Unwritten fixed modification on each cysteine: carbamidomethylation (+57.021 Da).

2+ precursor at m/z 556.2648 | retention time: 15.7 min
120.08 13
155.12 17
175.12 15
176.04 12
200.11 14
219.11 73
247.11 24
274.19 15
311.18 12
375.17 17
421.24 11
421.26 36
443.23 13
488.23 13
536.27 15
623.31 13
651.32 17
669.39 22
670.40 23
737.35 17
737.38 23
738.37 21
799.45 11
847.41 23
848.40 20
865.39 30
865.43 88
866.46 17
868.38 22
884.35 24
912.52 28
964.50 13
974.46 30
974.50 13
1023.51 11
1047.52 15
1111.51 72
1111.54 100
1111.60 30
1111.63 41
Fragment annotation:
* 175.12 = y1 +R
* 274.19 = y2 +V
* 536.27 = y4 +DF
* 623.31 = y5 +S
* 737.35 = y6 +N
* 865.43 = y7 +Q
* 964.50 = y8 +V
* 247.11 = b2 +M[Oxidation]V
* 375.17 = b3 +Q
* 847.41 = y7-H2O
* 848.40 = y7-NH3
* 219.11 = a2
* 1111.51 = precursor
* 120.08 = F immonium
Proposed peptides:
1. M[Oxidation]VQNSDFVR (99%)
Monoisotopic mass: 1110.5128 Da; Error: +2.0 ppm; Intensity explained: 41%; Bond coverage: 7 of 8; Measured neutral mass: 1110.515 Da; Order taken from the database: D6-F7

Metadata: Taxon: Mus musculus. Sample conditions: strain: C57BL/6J; material: periodontal ligament, distal side (tension); treatment: orthodontic tooth movement (Ni-Ti coil spring, 25 gf); time: 14 days. The protein sample was treated with trypsin for digestion. Tandem mass spectra were obtained on TripleTOF 5600.